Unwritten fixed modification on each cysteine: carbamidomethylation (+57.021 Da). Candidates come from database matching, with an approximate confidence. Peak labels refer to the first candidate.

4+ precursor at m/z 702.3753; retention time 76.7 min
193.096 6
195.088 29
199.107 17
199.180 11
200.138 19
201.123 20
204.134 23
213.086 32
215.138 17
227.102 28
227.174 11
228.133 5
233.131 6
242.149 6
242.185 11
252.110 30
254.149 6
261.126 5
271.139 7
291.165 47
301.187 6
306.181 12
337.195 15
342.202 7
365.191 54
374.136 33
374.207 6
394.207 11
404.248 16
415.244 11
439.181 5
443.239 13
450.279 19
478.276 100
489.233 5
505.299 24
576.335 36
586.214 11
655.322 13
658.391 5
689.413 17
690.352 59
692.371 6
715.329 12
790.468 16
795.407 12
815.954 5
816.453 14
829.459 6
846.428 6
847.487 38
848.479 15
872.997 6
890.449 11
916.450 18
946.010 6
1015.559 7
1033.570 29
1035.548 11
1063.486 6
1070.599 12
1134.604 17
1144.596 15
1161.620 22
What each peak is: 204.134 [y2 +GK], 291.165 [y3 +S], 404.248 [y4 +I], 505.299 [y5 +T], 576.335 [y6 +A], 689.413 [y7 +L], 790.468 [y8 +T], 847.487 [y9 +G], 1033.570 [y10 +W], 1161.620 [y11 +Q], 815.954 [y15^2], 946.010 [y17^2 +M(+15.99)L], 195.088 [b2 +GH], 252.110 [b3 +G], 365.191 [b4 +L], 478.276 [b5 +I], 690.352 [b7 +PD], 394.207 [b8^2 +P], 916.450 [b9 +E], 1063.486 [b10 +M(+15.99)], 415.244 [y9-H2O^2], 1015.559 [y10-H2O], 1144.596 [y11-NH3], 337.195 [a4], 450.279 [a5], 199.107 [int PE-CO], 199.180 [int LI-CO], 201.123 [int IS], 213.086 [int PD], 215.138 [int TL], 227.102 [int PE], 227.174 [int LI], 233.131 [int M(+15.99)L-CO], 242.185 [int LK], 261.126 [int M(+15.99)L], 342.202 [int LLD], 374.136 [int PEM(+15.99)], 374.207 [int M(+15.99)LL], 439.181 [int PDPE], 443.239 [int KQW], 489.233 [int M(+15.99)LLD], 586.214 [int PDPEM(+15.99)], 715.329 [int PEM(+15.99)LLD]
Sequence: GHGLIPDPEM(+15.99)LLDLKQWGTLATISGK
Est. probability: 99%
Runners-up: none
Calculated monoisotopic mass: 2805.4735 Da | Precursor error: -0.5 ppm | Intensity explained: 82% | Bond coverage: 19 of 25 | Protein's organism: Phaeodactylum tricornutum | Measured neutral mass: 2805.472 Da

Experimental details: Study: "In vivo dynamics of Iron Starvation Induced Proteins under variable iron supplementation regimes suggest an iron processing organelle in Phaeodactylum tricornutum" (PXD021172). The sample derives from Phaeodactylum tricornutum. Experimental condition: material: cells. The digesting enzyme was trypsin. The data come from Q Exactive Plus.